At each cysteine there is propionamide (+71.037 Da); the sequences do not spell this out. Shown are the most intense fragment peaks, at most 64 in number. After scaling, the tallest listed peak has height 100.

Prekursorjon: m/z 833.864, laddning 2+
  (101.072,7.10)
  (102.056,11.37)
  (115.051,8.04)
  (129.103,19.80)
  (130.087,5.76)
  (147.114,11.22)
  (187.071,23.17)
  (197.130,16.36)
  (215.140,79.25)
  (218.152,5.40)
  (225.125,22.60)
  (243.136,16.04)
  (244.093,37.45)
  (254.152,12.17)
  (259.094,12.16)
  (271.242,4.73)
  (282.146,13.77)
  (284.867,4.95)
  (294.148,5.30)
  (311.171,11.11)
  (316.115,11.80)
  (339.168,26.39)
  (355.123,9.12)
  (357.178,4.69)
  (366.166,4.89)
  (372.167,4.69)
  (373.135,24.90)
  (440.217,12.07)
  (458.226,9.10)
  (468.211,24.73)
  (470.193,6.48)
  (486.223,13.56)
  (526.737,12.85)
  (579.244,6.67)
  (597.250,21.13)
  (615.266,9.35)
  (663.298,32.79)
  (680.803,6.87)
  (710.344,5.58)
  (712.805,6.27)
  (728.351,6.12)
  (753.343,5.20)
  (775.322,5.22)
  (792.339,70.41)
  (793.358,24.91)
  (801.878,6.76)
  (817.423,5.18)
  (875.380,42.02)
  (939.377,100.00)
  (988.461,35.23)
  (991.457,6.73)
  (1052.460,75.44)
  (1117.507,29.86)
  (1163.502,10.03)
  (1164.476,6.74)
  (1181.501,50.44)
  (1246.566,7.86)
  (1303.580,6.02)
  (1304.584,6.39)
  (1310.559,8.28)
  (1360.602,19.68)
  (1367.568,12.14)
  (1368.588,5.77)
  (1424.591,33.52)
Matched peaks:
imm. Q 101.072
a1 102.056
internal GG 115.051
internal GE 187.071
a2 215.140
b2-H2O 225.125
b2 243.136
internal GGE 244.093
internal EE 259.094
b3-H2O 282.146
internal GEE 316.115
b4-H2O 339.168
b4 357.178
internal GGEE 373.135
a5 458.226
b5-H2O 468.211
b5 486.223
b6-H2O 597.250
b6 615.266
b7-H2O 710.344
b7 728.351
y7 939.377
y8 1052.460
y9-H2O 1163.502
y9-NH3 1164.476
y9 1181.501
y10 1310.559
y11 1367.568
y12 1424.591
Shortlist:
- ELGGEELMECIQCA 0.90
Formula: C67H111N17O26S3 | Calculated mass: 1665.7048 Da | Backbone bonds with an ion: 6 of 13 | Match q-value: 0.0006 | From protein: CoB--CoM heterodisulfide reductase subunit C (SAMN02745219_00974, A0A1M6DMA6) | Position in protein: 26-39 | Observed mass: 1665.713 Da | Termini: one end was not made by the enzyme

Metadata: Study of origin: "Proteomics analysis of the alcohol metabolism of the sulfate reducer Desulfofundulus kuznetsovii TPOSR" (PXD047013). The origin of the sample is Desulfofundulus sp. TPOSR. Sample details: strain: TPOSR (DSM 110707); genome: GCF_011393055.1; material: cells; treatment: lactate (20 mM) as electron donor; time: mid-exponential phase. The proteins were cleaved with trypsin. Fragment spectra were generated by HCD and measured on Orbitrap Exploris 480.